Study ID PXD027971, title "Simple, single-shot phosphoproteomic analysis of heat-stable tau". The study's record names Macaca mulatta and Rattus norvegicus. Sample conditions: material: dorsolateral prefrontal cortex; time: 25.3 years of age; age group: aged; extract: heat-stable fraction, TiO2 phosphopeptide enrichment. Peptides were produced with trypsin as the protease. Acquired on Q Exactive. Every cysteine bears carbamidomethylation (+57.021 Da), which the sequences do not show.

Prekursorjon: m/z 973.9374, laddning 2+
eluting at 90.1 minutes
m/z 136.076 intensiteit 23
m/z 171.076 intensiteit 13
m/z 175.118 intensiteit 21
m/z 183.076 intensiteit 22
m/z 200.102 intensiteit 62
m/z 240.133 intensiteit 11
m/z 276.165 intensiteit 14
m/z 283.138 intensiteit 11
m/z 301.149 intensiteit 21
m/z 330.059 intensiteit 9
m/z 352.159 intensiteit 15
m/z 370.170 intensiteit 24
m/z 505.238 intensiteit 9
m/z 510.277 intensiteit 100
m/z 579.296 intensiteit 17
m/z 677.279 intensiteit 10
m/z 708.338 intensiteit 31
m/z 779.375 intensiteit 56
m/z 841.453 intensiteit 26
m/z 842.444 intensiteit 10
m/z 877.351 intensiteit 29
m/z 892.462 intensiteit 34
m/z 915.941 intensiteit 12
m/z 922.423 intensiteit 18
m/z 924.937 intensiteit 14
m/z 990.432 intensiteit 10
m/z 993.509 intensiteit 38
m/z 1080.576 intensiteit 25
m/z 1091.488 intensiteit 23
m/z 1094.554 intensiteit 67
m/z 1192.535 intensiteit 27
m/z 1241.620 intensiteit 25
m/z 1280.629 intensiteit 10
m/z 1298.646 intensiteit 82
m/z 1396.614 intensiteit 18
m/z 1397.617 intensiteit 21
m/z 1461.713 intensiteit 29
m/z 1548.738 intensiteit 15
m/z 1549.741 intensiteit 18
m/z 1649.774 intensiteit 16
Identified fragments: 136.08 is immonium Y; 175.12 is y1; 183.08 is b2-NH3; 200.10 is b2; 276.17 is y2; 283.14 is b3-H2O; 301.15 is b3; 370.17 is b4-H2O; 510.28 is y4; 579.30 is y5-H3PO4; 677.28 is y5; 708.34 is y6-H3PO4; 779.38 is y7-H3PO4; 877.35 is y7; 892.46 is y8-H3PO4; 924.94 is prec-H3PO4++; 990.43 is y8; 993.51 is y9-H3PO4; 1091.49 is y9; 1094.55 is y10-H3PO4; 1192.54 is y10; 1241.62 is y11-H3PO4; 1298.65 is y12-H3PO4; 1396.61 is y12; 1397.62 is y12 isotope; 1461.71 is y13-H3PO4; 1548.74 is y14-H3PO4; 1549.74 is y14-H3PO4 isotope; 1649.77 is y15-H3PO4
Top hit: AQTSYGFTTLAES[Phospho]PHTR
Probability: 99%
Mods: phosphorylation on S13; Molecular formula: C81H124N23O31P; Theoretical neutral mass: 1945.8571 Da; Mass error: +1.6 ppm; Intensity explained: 85%; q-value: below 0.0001; Source protein: C2 calcium-dependent domain-containing protein 4C (C2CD4C, F6YJ04); Position in protein: 144-160; Protein's organism: Macaca mulatta; Observed mass: 1945.860 Da; Residues whose order the peaks leave open: A1-Q2, S4-Y5, G6-F7, A11-E12, P14-H15